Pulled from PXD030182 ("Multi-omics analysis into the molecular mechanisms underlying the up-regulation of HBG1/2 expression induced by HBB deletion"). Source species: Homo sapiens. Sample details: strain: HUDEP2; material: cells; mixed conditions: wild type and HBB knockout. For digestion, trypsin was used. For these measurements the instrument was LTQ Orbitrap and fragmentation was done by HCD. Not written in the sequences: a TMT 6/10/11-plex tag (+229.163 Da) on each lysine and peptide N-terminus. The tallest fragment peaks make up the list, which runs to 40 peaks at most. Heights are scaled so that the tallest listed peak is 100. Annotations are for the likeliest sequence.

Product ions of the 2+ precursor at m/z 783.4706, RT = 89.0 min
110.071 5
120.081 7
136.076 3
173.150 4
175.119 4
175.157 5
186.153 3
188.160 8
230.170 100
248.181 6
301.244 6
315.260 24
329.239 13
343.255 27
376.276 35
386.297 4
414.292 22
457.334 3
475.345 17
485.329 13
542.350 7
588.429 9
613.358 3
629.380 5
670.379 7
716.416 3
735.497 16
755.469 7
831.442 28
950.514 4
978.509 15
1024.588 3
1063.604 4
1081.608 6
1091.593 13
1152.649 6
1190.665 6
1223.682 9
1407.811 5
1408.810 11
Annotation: 120.081 = F immonium, 230.170 = whole tag, 315.260 = a1, 343.255 = b1, 376.276 = y1, 386.297 = a2, 414.292 = b2, 457.334 = a3, 475.345 = y2, 485.329 = b3, 542.350 = b4, 588.429 = y3, 629.380 = b5, 716.416 = b6, 735.497 = y4, 831.442 = b7, 950.514 = a8, 978.509 = b8, 1024.588 = y7, 1063.604 = y8-H2O, 1081.608 = y8, 1091.593 = b9, 1152.649 = y9, 1190.665 = b10, 1223.682 = y10
Top hit: IAAGSSDFLVK
Conf.: 99%
Mods: only the fixed ones
Elemental formula: C66[13C]8H122N14[15N]2O20
Explained intensity: 81%
Protein match: WD repeat and HMG-box DNA-binding protein 1 (WDHD1, O75717)
Position in protein: 109-119
Taxon: Homo sapiens
Precursor neutral mass: 1564.927 Da
Order taken from the database: none